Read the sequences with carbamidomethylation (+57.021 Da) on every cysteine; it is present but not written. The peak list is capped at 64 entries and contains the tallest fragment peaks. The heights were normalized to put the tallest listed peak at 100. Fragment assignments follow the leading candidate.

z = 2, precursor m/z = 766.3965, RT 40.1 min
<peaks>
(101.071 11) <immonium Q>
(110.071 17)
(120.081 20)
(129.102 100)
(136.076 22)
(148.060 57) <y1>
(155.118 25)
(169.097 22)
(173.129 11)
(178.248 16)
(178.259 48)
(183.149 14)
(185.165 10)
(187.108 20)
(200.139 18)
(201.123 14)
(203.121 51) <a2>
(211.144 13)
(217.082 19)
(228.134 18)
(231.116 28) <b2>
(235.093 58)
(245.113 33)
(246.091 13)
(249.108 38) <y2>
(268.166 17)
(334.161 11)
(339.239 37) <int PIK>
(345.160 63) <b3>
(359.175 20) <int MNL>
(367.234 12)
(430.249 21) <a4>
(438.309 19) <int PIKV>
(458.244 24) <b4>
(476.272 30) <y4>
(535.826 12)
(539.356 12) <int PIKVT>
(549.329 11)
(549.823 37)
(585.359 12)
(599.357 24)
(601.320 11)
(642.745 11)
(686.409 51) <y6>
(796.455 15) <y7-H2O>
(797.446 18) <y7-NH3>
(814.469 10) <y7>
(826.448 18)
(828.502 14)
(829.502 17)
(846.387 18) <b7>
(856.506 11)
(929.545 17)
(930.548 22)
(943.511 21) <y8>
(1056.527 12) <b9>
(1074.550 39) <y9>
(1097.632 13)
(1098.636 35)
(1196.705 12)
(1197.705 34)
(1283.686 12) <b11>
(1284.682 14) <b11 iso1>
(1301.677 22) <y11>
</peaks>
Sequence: VMNLMEQPIKVTE (confident, 99%)
Mods: none; Elemental formula: C66H114N16O21S2; Calculated monoisotopic mass: 1530.7786 Da; Precursor mass error: -0.1 ppm; Matched intensity: 43%; Precursor neutral mass: 1530.778 Da

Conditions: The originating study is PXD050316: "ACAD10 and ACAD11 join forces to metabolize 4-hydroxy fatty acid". The specimen is from Homo sapiens. The study examines how ACAD10 and ACAD11 metabolize 4-hydroxy fatty acids and how ACAD10 is internally cleaved during maturation. This dataset contains proteomic analysis of HA-tagged ACAD10 pulled down from HepG2 cells, used to map the internal cleavage site of ACAD10 by searching with trypsin or GluC (semi-specific) digestion settings. Recorded for this sample: material: cell lysate affinity pull-down; extract: anti-HA pull-down. Digestion protease: Glu-C. Instrument used: Orbitrap Fusion Lumos. Fragmentation used: HCD.